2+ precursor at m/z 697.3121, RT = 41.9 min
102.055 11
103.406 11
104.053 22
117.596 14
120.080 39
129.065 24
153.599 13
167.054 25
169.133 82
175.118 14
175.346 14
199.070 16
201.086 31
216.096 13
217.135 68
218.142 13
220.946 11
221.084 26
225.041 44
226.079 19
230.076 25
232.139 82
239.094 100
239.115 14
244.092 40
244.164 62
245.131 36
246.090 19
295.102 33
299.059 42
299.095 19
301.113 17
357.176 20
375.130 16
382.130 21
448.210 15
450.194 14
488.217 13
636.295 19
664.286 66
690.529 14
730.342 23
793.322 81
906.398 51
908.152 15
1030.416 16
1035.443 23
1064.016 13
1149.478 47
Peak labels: 102.055 imm E | 104.053 imm M | 175.118 y1 | 217.135 a2 | 232.139 y2 | 245.131 b2 | 357.176 int(NEI) | 375.130 int(MNE) | 448.210 y4 | 488.217 b4 | 664.286 y6 | 730.342 b6 | 793.322 y7 | 906.398 y8 | 1030.416 b9-17 | 1035.443 y9 | 1149.478 y10
What it could be:
- LMNEIESETDGR, probability 99%
Chemical formula: C55H92N16O24S
Monoisotopic mass: 1392.6191 Da
Error: -6.8 ppm
Matched intensity: 41%
Cleavages seen: 8 of 11
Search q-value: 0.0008
Species: Nitrospira moscoviensis
Measured neutral mass: 1392.610 Da
Stretches of unproven order: L1-M2, S7-E8, T9-D10

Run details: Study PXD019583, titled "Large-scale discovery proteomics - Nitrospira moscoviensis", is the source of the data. The sample was prepared from Nitrospira moscoviensis. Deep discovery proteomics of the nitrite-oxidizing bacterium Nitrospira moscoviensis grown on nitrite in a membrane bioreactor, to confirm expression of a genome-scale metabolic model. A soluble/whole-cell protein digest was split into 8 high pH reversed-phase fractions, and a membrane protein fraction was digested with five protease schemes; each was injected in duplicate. Recorded for this sample: run type: fraction series; strain: M-1; genome: NZ_CP011801.1; material: cells; medium: NOB mineral salts medium with nitrite; setting: membrane bioreactor, steady state; extract: soluble protein fraction, high pH reversed-phase fractionated; fraction: high pH fraction 1. Protease for the digest: trypsin. Acquired on Q Exactive.